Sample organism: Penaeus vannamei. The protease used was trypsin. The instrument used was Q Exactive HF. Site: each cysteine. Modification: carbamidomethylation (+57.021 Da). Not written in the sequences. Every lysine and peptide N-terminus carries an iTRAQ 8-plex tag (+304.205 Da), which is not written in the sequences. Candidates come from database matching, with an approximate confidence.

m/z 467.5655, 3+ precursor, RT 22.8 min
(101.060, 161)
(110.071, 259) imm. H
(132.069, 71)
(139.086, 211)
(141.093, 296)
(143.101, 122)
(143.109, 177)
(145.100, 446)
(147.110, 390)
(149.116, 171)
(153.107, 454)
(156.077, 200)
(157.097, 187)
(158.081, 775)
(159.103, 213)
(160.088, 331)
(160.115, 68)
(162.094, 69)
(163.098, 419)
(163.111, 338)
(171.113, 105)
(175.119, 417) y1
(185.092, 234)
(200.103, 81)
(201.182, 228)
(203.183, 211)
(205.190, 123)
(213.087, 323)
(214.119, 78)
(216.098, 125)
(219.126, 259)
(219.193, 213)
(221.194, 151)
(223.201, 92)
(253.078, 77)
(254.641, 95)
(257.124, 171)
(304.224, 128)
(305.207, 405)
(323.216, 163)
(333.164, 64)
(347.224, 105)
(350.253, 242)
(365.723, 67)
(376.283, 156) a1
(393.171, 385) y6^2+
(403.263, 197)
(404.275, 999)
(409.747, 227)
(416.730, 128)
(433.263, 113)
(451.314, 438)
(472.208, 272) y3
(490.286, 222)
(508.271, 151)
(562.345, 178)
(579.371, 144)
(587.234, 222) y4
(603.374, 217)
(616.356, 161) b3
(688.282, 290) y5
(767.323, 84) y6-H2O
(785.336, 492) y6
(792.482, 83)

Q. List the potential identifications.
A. VPDPTDCHR
How sure: 99%

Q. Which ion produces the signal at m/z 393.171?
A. The signal at m/z 393.171 corresponds to y6^2+, namely the last 6 residues (PTDCHR), charge 2+.

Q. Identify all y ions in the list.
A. y1, y3, y4, y5 and y6.

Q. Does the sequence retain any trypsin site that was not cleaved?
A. No site was missed.